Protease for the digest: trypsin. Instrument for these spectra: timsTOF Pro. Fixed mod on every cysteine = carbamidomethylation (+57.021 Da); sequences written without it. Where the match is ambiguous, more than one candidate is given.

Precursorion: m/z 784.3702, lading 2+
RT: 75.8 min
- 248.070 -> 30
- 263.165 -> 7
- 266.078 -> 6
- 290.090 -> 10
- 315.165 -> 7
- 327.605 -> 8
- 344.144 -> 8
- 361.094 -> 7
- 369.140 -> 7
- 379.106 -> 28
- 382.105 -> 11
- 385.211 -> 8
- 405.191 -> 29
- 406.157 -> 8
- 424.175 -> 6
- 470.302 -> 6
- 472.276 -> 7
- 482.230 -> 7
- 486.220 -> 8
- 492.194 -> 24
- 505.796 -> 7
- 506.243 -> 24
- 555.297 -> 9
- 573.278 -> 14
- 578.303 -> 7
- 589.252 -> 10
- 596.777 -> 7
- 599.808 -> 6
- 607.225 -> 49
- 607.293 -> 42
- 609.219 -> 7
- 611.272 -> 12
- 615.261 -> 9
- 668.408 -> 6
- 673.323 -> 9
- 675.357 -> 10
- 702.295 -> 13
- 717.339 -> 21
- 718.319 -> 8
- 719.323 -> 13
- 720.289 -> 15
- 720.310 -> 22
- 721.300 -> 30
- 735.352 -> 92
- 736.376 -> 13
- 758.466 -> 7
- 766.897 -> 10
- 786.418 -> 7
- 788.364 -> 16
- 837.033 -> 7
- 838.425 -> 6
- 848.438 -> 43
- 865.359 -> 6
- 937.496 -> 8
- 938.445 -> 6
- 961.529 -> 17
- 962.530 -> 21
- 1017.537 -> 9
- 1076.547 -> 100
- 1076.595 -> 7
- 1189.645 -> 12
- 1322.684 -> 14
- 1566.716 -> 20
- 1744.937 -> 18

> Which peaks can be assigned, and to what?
{"1076.547": "y9", "735.352": "y6", "607.225": "b5", "848.438": "y7", "607.293": "y5", "248.070": "b2", "405.191": "y3", "379.106": "b3", "492.194": "b4", "506.243": "y4", "720.310": "b6", "717.339": "y6-H2O", "961.529": "y8", "702.295": "b6-H2O", "1189.645": "y10", "718.319": "y6-NH3", "361.094": "b3-H2O"}

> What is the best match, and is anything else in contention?
1. SCMLDLIQTTEEK, 0.99

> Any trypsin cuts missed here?
No site was missed.

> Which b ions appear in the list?
b2, b3, b4, b5 and b6.

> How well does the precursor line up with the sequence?
We calculate m/z 784.3707, so the error is -0.7 ppm.

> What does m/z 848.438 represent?
m/z 848.438: y7, the last 7 residues (IQTTEEK), charge 1+.